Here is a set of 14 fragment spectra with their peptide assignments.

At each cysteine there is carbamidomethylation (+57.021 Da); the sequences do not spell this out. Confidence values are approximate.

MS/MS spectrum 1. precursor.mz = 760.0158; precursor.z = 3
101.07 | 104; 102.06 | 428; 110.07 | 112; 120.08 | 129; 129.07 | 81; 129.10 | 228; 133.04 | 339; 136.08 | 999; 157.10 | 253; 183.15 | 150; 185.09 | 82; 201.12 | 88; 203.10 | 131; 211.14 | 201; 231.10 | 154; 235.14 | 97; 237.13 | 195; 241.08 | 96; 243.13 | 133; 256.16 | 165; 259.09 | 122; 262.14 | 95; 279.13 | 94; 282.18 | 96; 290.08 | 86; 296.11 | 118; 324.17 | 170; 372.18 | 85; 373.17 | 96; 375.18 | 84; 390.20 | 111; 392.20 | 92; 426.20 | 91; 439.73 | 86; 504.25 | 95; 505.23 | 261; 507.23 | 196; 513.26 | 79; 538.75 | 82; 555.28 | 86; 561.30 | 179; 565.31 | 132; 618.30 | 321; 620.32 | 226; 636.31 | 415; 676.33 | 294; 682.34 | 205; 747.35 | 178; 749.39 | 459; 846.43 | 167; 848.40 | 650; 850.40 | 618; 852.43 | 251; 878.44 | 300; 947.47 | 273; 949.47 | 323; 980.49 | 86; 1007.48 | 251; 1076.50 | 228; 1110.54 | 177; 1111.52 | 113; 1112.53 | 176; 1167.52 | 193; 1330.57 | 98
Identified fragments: 262.14 (y2) | 390.20 (y3) | 505.23 (y4) | 618.30 (y5) | 747.35 (y6) | 848.40 (y7) | 947.47 (y8) | 1110.54 (y9) | 237.13 (b2) | 324.17 (b3) | 636.31 (b7) | 749.39 (b8) | 878.44 (b9) | 439.73 (b9^2) | 1007.48 (b10) | 504.25 (b10^2) | 1167.52 (b11) | 1330.57 (b12) | 129.10 (y1-18) | 372.18 (y3-18) | 373.17 (y3-17) | 129.07 (GA internal) | 157.10 (SP-28 internal) | 185.09 (SP internal) | 201.12 (VT internal) | 203.10 (TE-28 internal) | 231.10 (TE internal) | 241.08 (EE-18 internal) | 243.13 (LE internal) | 259.09 (EE internal) | 290.08 (EC internal) | 555.28 (PSGALE internal) | 101.07 (immonium Q) | 102.06 (immonium E) | 110.07 (immonium H) | 133.04 (immonium C(cam)) | 136.08 (immonium Y)
Best hit: VHSPSGALEECYVTEIDQDK picked at isotope +1
Assignment confidence: highly likely, 90%
Other contenders: nothing close
Protein: Filamin-A (FLNA, P21333)

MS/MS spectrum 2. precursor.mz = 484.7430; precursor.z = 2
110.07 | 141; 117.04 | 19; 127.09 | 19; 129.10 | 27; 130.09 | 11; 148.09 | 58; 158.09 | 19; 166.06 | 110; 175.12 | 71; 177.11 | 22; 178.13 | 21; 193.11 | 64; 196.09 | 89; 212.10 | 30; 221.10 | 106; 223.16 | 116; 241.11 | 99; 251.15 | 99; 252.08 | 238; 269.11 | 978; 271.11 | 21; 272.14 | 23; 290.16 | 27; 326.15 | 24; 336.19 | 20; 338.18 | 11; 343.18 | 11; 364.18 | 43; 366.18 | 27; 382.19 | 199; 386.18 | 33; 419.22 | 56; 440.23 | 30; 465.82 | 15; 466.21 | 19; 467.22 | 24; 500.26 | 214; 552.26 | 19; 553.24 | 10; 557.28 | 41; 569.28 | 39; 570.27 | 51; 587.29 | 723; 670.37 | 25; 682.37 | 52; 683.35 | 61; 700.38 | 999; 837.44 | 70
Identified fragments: 175.12 (y1) | 500.26 (y4) | 587.29 (y5) | 700.38 (y6) | 837.44 (y7) | 419.22 (y7^2) | 269.11 (b2) | 382.19 (b3) | 158.09 (y1-17) | 272.14 (y2-17) | 386.18 (y3-17) | 569.28 (y5-18) | 570.27 (y5-17) | 682.37 (y6-18) | 683.35 (y6-17) | 364.18 (b3-18) | 241.11 (a2) | 212.10 (PN internal) | 223.16 (HI-28 internal) | 251.15 (HI internal) | 326.15 (PNN internal) | 338.18 (HIS internal) | 110.07 (immonium H)
Best hit: MHISPNNR
Assignment confidence: almost certain, 99%
Other contenders: nothing close
Mass error: +5.8 ppm
Protein: LIM domain kinase 2 (LIMK2, P53671)

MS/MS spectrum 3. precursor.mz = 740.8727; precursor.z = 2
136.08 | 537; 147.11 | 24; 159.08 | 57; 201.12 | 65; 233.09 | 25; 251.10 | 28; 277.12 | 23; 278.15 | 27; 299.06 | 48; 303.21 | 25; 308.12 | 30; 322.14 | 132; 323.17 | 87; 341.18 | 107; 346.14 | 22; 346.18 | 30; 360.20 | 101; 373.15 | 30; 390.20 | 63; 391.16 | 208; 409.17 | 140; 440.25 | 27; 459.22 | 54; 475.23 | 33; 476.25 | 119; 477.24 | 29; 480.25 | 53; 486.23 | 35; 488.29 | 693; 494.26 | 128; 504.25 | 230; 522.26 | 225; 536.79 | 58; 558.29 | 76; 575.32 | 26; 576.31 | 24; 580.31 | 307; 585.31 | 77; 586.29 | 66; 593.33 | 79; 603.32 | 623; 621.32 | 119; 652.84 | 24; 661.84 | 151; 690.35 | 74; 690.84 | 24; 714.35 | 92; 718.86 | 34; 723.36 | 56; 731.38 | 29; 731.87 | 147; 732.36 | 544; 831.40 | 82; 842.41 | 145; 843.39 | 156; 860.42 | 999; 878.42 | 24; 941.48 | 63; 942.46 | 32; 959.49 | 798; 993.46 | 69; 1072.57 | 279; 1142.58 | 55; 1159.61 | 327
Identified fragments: 147.11 (y1) | 303.21 (y2) | 488.29 (y4) | 603.32 (y5) | 732.36 (y6) | 860.42 (y7) | 959.49 (y8) | 480.25 (y8^2) | 1072.57 (y9) | 536.79 (y9^2) | 1159.61 (y10) | 580.31 (y10^2) | 661.84 (y11^2) | 690.35 (y12^2) | 159.08 (b2) | 322.14 (b3) | 409.17 (b4) | 522.26 (b5) | 621.32 (b6) | 878.42 (b8) | 993.46 (b9) | 586.29 (y5-17) | 714.35 (y6-18) | 842.41 (y7-18) | 843.39 (y7-17) | 941.48 (y8-18) | 942.46 (y8-17) | 1142.58 (y10-17) | 652.84 (y11-18^2) | 391.16 (b4-18) | 504.25 (b5-18) | 731.38 (b7-18) | 494.26 (a5) | 593.33 (a6) | 731.87 (prec-18^2) | 201.12 (SL internal) | 233.09 (YS-18 internal) | 251.10 (YS internal) | 308.12 (GYS internal) | 136.08 (immonium Y)
Best hit: TGYSLVQEN[Deamidated]GQRK
Assignment confidence: almost certain, 99%
Other contenders: nothing close
Mass error: -0.6 ppm
Protein: APOBEC1 complementation factor (A1CF, Q9NQ94)

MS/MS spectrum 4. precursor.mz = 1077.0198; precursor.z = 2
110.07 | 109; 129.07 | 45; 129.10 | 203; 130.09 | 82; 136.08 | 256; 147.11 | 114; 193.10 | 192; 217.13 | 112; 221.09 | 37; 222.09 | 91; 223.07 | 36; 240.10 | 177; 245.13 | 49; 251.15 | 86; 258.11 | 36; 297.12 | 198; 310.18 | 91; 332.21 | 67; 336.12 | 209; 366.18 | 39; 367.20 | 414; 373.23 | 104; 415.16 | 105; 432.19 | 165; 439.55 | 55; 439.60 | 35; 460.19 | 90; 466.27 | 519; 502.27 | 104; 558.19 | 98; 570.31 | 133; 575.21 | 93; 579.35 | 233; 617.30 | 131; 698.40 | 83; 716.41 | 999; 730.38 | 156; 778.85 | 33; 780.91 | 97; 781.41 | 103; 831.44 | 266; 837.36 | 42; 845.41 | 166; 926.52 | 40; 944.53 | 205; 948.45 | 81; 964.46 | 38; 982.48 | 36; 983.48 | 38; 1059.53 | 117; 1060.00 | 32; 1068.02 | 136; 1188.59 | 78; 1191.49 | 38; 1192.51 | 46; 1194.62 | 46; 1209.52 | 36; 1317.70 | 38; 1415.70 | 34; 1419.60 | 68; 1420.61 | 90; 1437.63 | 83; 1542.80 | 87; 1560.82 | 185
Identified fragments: 147.11 (y1) | 310.18 (y2) | 367.20 (y3) | 466.27 (y4) | 579.35 (y5) | 716.41 (y6) | 831.44 (y7) | 944.53 (y8) | 1188.59 (y10) | 1560.82 (y13) | 780.91 (y13^2) | 258.11 (b2) | 837.36 (b7) | 1209.52 (b10) | 1437.63 (b12) | 129.10 (y1-18) | 130.09 (y1-17) | 1542.80 (y13-18) | 240.10 (b2-18) | 297.12 (b3-18) | 460.19 (b4-18) | 575.21 (b5-18) | 1420.61 (b12-17) | 778.85 (b13-18^2) | 1068.02 (prec-18^2) | 193.10 (GY-28 internal) | 217.13 (PF-28 internal) | 221.09 (GY internal) | 245.13 (PF internal) | 251.15 (HL internal) | 336.12 (GYD internal) | 366.18 (LN[Deamidated]H internal) | 373.23 (PFK internal) | 502.27 (PFKE internal) | 617.30 (PFKED internal) | 730.38 (PFKEDL internal) | 110.07 (immonium H) | 136.08 (immonium Y) | 781.41 (y13^2 M+1)
Best hit: EQGYDPFKEDLN[Deamidated]HLVGYK
Assignment confidence: almost certain, 99%
Other contenders: nothing close
Mass error: +6.4 ppm
Protein: Nucleotide triphosphate diphosphatase NUDT15 (NUDT15, Q9NV35)

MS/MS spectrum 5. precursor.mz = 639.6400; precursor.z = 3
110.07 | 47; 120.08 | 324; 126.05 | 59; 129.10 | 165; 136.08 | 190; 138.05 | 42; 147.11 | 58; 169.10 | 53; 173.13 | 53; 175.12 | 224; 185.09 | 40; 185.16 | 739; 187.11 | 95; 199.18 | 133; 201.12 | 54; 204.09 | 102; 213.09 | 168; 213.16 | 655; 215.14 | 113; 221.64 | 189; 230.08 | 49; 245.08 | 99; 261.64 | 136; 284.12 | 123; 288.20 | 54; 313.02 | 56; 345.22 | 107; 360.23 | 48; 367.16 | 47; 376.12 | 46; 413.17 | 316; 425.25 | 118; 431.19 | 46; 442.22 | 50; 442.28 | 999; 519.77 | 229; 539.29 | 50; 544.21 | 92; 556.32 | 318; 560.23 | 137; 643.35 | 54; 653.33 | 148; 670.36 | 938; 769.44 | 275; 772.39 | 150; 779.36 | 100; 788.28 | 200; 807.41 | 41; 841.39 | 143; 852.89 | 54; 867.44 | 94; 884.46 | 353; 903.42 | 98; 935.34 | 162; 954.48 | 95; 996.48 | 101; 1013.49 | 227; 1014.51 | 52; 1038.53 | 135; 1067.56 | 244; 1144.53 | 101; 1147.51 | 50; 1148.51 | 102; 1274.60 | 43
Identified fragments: 175.12 (y1) | 288.20 (y2) | 345.22 (y3) | 442.28 (y4) | 221.64 (y4^2) | 556.32 (y5) | 670.36 (y6) | 769.44 (y7) | 884.46 (y8) | 1013.49 (y9) | 1144.53 (y10) | 213.16 (b2) | 360.23 (b3) | 643.35 (b6) | 772.39 (b7) | 903.42 (b8) | 425.25 (y4-17) | 539.29 (y5-17) | 653.33 (y6-17) | 867.44 (y8-17) | 996.48 (y9-17) | 185.16 (a2) | 185.09 (PD-28 internal) | 213.09 (PD internal) | 245.08 (ED internal) | 284.12 (PDA internal) | 376.12 (MED internal) | 413.17 (PDAE internal) | 431.19 (FPDA internal) | 544.21 (PDAEM internal) | 120.08 (immonium F)
Best hit: VIFPDAEMEDVNNPGLR picked at isotope +1
Assignment confidence: highly likely, 90%
Other contenders: nothing close
Protein: Mitochondrial tRNA methylthiotransferase CDK5RAP1 (CDK5RAP1, Q96SZ6)

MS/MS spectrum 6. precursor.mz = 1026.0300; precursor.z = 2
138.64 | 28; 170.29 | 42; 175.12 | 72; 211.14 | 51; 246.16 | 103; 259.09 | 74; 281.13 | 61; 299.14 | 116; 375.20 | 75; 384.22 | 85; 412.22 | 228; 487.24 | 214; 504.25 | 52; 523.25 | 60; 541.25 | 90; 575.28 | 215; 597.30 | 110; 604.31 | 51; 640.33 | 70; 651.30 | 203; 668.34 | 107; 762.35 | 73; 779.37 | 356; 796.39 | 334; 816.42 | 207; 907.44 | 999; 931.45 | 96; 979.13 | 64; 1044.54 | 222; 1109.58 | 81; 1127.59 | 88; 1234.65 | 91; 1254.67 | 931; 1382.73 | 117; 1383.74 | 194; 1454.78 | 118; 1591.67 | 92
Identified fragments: 175.12 (y1) | 246.16 (y2) | 375.20 (y3) | 504.25 (y4) | 575.28 (y5) | 816.42 (y7) | 931.45 (y8) | 1044.54 (y9) | 1254.67 (y11) | 1382.73 (y12) | 299.14 (b3) | 412.22 (b4) | 597.30 (b6) | 668.34 (b7) | 796.39 (b8) | 1234.65 (b12) | 281.13 (b3-18) | 651.30 (b7-17) | 779.37 (b8-17) | 384.22 (a4) | 211.14 (PI internal) | 259.09 (EE internal) | 1383.74 (y12 M+1)
Best hit: PSNIGQAQPIIDQLAEEAR picked at isotope +1
Assignment confidence: highly likely, 90%
Other contenders: nothing close
Protein: Poly(U)-binding-splicing factor PUF60 (PUF60, Q9UHX1)

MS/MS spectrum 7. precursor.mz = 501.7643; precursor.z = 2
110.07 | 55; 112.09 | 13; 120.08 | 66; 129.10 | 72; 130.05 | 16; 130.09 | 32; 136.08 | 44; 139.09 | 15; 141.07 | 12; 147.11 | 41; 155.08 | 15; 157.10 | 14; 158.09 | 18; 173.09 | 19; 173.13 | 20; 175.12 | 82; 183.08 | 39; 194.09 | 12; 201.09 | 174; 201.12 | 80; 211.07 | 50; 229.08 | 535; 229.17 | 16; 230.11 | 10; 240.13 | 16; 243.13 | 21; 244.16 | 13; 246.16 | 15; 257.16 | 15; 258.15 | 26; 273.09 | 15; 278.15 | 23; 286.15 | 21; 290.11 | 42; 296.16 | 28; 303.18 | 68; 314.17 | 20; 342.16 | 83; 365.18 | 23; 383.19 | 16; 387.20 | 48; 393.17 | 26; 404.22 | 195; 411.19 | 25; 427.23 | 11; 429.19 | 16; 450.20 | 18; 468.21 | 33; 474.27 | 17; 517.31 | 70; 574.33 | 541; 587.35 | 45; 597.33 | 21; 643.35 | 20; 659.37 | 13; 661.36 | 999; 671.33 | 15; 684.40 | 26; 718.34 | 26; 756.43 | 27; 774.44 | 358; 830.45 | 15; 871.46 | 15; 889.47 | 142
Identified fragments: 175.12 (y1) | 246.16 (y2) | 303.18 (y3) | 404.22 (y4) | 517.31 (y5) | 574.33 (y6) | 661.36 (y7) | 774.44 (y8) | 889.47 (y9) | 229.08 (b2) | 342.16 (b3) | 429.19 (b4) | 158.09 (y1-17) | 286.15 (y3-17) | 387.20 (y4-17) | 643.35 (y7-18) | 756.43 (y8-18) | 871.46 (y9-18) | 211.07 (b2-18) | 411.19 (b4-18) | 468.21 (b5-18) | 201.09 (a2) | 314.17 (a3) | 173.13 (LS-28 internal) | 201.12 (LS internal) | 230.11 (TGA internal) | 240.13 (LSG-18 internal) | 258.15 (LSG internal) | 112.09 (immonium R-17)
Best hit: [Acetyl]-ADLSGITGAR
Assignment confidence: almost certain, 99%
Other contenders: nothing close
Mass error: -0.1 ppm
Protein: Alpha-1-antichymotrypsin (SERPINA3, P01011)

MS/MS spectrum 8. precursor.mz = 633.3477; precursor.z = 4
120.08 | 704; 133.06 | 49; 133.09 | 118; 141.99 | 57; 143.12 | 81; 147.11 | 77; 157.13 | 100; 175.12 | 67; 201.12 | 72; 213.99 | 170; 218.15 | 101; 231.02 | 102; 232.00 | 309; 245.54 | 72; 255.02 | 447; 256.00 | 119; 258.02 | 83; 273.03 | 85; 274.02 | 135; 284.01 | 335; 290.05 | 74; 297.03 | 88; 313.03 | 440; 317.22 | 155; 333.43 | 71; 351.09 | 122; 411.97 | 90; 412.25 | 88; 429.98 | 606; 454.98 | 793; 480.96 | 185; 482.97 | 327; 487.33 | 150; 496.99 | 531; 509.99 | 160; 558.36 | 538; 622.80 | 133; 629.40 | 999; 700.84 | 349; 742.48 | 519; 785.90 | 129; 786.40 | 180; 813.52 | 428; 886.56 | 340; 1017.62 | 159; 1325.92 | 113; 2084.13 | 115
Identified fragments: 147.11 (y1) | 218.15 (y2) | 317.22 (y3) | 487.33 (y5) | 558.36 (y6) | 629.40 (y7) | 742.48 (y8) | 813.52 (y9) | 1017.62 (y11) | 622.80 (b12^2) | 700.84 (b14^2) | 785.90 (b16^2) | 201.12 (y2-17) | 120.08 (immonium F) | 786.40 (b16^2 M+1)
Best hit: HRLDAGTFGTMGVGLGFAIAAAVVAK
Assignment confidence: highly likely, 90%
Other contenders: nothing close
Mass error: +3.6 ppm
Protein: 2-hydroxyacyl-CoA lyase 1 (HACL1, Q9UJ83)

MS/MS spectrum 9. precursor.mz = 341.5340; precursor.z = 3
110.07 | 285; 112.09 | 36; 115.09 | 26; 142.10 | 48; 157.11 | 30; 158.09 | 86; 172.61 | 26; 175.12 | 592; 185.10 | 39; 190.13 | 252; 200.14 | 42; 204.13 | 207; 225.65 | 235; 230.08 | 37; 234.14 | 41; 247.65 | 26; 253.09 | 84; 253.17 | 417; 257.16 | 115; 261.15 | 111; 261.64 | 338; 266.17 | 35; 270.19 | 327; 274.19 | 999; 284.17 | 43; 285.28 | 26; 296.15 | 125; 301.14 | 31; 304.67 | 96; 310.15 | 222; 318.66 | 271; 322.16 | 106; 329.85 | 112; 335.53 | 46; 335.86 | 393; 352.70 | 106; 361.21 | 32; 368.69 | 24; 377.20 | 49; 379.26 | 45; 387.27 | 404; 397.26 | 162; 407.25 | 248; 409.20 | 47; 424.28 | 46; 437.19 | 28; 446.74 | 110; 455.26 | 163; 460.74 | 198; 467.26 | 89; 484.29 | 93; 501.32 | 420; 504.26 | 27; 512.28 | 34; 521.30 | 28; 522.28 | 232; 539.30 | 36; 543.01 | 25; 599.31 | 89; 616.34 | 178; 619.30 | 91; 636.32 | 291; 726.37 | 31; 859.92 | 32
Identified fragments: 175.12 (y1) | 274.19 (y2) | 387.27 (y3) | 501.32 (y4) | 616.34 (y5) | 377.20 (y6^2) | 455.26 (y7^2) | 270.19 (b2) | 407.25 (b3) | 204.13 (b3^2) | 522.28 (b4) | 261.64 (b4^2) | 636.32 (b5) | 318.66 (b5^2) | 157.11 (y1-18) | 158.09 (y1-17) | 257.16 (y2-17) | 484.29 (y4-17) | 599.31 (y5-17) | 368.69 (y6-17^2) | 446.74 (y7-17^2) | 253.17 (b2-17) | 619.30 (b5-17) | 310.15 (b5-17^2) | 379.26 (a3) | 335.53 (prec-18^3) | 335.86 (prec-17^3) | 230.08 (DN internal) | 253.09 (HD internal) | 409.20 (RHD internal) | 110.07 (immonium H) | 112.09 (immonium R-17)
Best hit: LRHDNIVR
Assignment confidence: almost certain, 99%
Other contenders: nothing close
Mass error: +2.0 ppm
Protein: Proto-oncogene serine/threonine-protein kinase mos (MOS, P00540)

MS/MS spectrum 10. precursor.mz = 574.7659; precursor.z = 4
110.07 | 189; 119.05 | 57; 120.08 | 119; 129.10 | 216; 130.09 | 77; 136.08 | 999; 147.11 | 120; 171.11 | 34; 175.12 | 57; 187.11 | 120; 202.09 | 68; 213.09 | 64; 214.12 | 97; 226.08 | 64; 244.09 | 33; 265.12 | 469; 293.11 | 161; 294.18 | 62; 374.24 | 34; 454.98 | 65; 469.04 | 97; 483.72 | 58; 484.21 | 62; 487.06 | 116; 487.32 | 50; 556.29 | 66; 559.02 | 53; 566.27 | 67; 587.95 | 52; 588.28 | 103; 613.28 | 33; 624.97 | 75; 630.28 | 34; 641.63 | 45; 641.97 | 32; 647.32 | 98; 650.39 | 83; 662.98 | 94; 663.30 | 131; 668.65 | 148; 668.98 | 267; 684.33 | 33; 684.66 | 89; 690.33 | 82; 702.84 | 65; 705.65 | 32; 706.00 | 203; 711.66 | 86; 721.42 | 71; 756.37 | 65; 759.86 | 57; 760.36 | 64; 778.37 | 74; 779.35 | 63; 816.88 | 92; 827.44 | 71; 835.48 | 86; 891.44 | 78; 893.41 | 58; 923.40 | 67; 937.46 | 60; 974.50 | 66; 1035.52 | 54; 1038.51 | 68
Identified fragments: 147.11 (y1) | 294.18 (y2) | 778.37 (y6) | 891.44 (y7) | 1038.51 (y8) | 588.28 (y9^2) | 702.84 (y12^2) | 816.88 (y14^2) | 668.65 (y17^3) | 711.66 (y18^3) | 293.11 (b2) | 759.86 (b13^2) | 129.10 (y1-18) | 130.09 (y1-17) | 827.44 (y7-64) | 974.50 (y8-64) | 556.29 (y9-64^2) | 265.12 (a2) | 226.08 (EN-18 internal) | 244.09 (EN internal) | 110.07 (immonium H) | 120.08 (immonium F) | 136.08 (immonium Y) | 668.98 (y17^3 M+1) | 760.36 (b13^2 M+1)
Best hit: YENEKNNGTAHFLEHM[Oxidation]AFK
Assignment confidence: almost certain, 99%
Other contenders: nothing close
Mass error: -1.5 ppm
Protein: Mitochondrial-processing peptidase subunit beta (PMPCB, O75439)

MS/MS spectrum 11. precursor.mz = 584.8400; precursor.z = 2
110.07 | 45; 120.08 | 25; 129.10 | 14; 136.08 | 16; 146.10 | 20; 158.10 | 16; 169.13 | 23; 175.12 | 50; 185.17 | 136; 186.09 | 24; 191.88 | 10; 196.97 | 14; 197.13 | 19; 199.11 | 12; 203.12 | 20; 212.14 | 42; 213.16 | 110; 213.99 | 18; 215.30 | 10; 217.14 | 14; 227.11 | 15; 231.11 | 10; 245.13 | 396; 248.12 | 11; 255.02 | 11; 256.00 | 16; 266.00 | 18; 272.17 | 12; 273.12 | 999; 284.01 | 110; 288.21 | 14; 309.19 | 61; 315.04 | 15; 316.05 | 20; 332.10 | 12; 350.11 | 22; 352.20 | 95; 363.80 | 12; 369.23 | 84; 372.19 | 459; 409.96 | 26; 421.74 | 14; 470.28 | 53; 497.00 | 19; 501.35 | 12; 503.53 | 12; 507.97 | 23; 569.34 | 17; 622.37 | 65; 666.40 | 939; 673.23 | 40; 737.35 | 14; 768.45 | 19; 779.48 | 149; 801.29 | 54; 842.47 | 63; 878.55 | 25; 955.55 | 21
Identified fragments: 175.12 (y1) | 272.17 (y2) | 369.23 (y3) | 470.28 (y4) | 569.34 (y5) | 666.40 (y6) | 779.48 (y7) | 878.55 (y8) | 352.20 (y3-17) | 273.12 (b2-18) | 372.19 (b3-18) | 169.13 (PV-28 internal) | 185.17 (VL-28 internal) | 197.13 (PV internal) | 199.11 (TP internal) | 213.16 (VL internal) | 120.08 (immonium F)
Best hit: [Acetyl]-TFVLPVTPPR
Assignment confidence: almost certain, 99%
Other contenders: nothing close
Mass error: +0.2 ppm
Protein: Intercellular adhesion molecule 3 (ICAM3, P32942)

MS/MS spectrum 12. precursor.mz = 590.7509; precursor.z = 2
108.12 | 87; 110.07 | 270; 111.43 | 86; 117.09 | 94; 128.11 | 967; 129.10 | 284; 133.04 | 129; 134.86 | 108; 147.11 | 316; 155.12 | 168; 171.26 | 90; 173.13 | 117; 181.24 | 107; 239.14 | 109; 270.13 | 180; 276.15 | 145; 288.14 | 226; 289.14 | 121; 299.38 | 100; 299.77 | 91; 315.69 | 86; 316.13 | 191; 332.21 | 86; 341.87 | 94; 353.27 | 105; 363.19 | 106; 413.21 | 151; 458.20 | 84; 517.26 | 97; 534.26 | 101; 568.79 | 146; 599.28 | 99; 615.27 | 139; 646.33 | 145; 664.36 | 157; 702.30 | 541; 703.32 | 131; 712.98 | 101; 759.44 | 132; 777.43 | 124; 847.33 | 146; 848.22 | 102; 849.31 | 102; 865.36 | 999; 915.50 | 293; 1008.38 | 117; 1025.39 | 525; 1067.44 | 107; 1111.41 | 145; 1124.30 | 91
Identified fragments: 147.11 (y1) | 276.15 (y2) | 615.27 (y5) | 702.30 (y6) | 865.36 (y7) | 1025.39 (y8) | 316.13 (b2) | 129.10 (y1-18) | 128.11 (a1) | 288.14 (a2) | 110.07 (immonium H) | 133.04 (immonium C(cam))
Best hit: [Acetyl]-LCYSSDHEK
Assignment confidence: almost certain, 99%
Other contenders: nothing close
Mass error: +0.5 ppm
Protein: Glutathione S-transferase Mu 3 (GSTM3, P21266)

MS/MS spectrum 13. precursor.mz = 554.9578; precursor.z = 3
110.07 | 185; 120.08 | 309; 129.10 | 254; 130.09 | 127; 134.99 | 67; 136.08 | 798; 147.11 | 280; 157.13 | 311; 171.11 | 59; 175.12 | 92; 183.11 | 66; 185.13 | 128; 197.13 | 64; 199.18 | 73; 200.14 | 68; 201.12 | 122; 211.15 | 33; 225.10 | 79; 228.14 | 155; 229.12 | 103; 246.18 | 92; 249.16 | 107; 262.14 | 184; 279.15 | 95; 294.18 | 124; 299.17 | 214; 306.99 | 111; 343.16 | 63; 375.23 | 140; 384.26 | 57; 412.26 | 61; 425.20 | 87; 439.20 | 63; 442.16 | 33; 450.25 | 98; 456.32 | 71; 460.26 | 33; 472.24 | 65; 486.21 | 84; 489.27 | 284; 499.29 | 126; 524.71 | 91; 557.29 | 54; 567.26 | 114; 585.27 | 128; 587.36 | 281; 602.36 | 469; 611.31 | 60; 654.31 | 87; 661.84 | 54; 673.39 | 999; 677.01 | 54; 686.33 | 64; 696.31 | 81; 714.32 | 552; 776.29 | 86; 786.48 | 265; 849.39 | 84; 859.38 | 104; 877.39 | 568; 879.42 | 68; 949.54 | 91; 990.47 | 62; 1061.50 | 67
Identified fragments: 147.11 (y1) | 262.14 (y2) | 375.23 (y3) | 489.27 (y4) | 602.36 (y5) | 673.39 (y6) | 786.48 (y7) | 949.54 (y8) | 486.21 (b5) | 585.27 (b6) | 714.32 (b7) | 877.39 (b8) | 439.20 (b8^2) | 990.47 (b9) | 1061.50 (b10) | 129.10 (y1-18) | 130.09 (y1-17) | 472.24 (y4-17) | 567.26 (b6-18) | 696.31 (b7-18) | 859.38 (b8-18) | 557.29 (a6) | 686.33 (a7) | 849.39 (a8) | 157.13 (LA-28 internal) | 185.13 (LA internal) | 200.14 (LN-28 internal) | 201.12 (VE-28 internal) | 228.14 (LN internal) | 229.12 (VE internal) | 299.17 (ALN internal) | 343.16 (NID internal) | 412.26 (LALN internal) | 110.07 (immonium H) | 120.08 (immonium F) | 136.08 (immonium Y)
Best hit: FGHGSVEYLALNIDK
Assignment confidence: almost certain, 99%
Other contenders: nothing close
Mass error: +6.2 ppm
Protein: Low-density lipoprotein receptor-related protein 1B (LRP1B, Q9NZR2)

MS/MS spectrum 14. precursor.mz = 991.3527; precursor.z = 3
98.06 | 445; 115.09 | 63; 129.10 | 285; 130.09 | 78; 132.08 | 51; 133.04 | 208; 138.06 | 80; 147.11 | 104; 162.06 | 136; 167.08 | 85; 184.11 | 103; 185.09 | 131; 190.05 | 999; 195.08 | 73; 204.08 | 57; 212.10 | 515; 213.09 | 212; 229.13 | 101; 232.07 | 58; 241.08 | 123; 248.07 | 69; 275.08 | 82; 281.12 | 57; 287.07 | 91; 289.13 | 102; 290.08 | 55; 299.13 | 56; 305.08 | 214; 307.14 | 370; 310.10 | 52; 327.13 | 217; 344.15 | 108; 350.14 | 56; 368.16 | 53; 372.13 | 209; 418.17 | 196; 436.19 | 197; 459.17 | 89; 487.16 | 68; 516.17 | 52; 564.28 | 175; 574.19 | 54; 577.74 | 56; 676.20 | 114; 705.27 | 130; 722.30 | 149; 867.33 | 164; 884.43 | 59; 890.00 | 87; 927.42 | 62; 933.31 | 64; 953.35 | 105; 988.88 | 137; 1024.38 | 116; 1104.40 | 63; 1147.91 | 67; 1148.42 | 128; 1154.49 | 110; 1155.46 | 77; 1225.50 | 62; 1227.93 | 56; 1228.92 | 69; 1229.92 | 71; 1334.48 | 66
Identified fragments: 147.11 (y1) | 307.14 (y2) | 436.19 (y3) | 564.28 (y4) | 1334.48 (y23^2) | 890.00 (y23^3) | 190.05 (b1) | 305.08 (b2) | 516.17 (b4) | 676.20 (b5) | 129.10 (y1-18) | 130.09 (y1-17) | 289.13 (y2-18) | 418.17 (y3-18) | 241.08 (b2-64) | 287.07 (b2-18) | 162.06 (a1) | 327.13 (DPN internal) | 372.13 (PNC internal) | 487.16 (DPNC internal) | 133.04 (immonium C(cam))
Best hit: [Acetyl]-M[Oxidation]DPNCSCAAGDSCTCAGSCKCKECK
Assignment confidence: highly likely, 90%
Other contenders: nothing close
Mass error: -3.3 ppm
Protein: Metallothionein-2 (MT2A, P02795)

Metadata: The sample under study is from Homo sapiens. Proteins were digested with trypsin. Fragmentation: HCD.